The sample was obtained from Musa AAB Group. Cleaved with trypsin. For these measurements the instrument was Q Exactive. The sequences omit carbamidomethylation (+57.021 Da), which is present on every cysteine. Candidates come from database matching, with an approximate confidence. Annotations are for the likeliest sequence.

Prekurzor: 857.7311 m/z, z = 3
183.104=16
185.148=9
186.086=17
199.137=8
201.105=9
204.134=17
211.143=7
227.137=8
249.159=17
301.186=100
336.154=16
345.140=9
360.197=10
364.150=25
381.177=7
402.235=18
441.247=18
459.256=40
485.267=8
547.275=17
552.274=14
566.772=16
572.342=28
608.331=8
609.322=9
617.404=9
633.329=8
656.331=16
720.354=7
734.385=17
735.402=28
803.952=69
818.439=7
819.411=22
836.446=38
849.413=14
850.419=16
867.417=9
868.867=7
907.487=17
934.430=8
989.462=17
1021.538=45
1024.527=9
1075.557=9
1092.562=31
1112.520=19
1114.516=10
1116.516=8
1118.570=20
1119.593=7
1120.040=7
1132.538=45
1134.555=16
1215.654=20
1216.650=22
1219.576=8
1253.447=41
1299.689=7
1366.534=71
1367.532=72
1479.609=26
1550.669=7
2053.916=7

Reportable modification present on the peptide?
Yes, the peptide has acetylation on the N-terminus.

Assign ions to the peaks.
204.13 [y2], 301.19 [y3], 402.24 [y4], 459.26 [y5], 572.34 [y6], 735.40 [y7], 836.45 [y8], 907.49 [y9], 1021.54 [y10], 1092.56 [y11], 850.42 [y16 2+], 364.15 [b3], 1253.45 [b10], 1366.53 [b11], 1479.61 [b12], 1550.67 [b13], 441.25 [y5-H2O], 818.44 [y8-H2O], 819.41 [y8-NH3], 1075.56 [y11-NH3], 336.15 [a3], 186.09 [internal GQ], 1367.53 [b11 M+1]

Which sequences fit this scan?
  (ac)-SAYCGQYHDELIANATYIGTPGK (almost certain, 99%)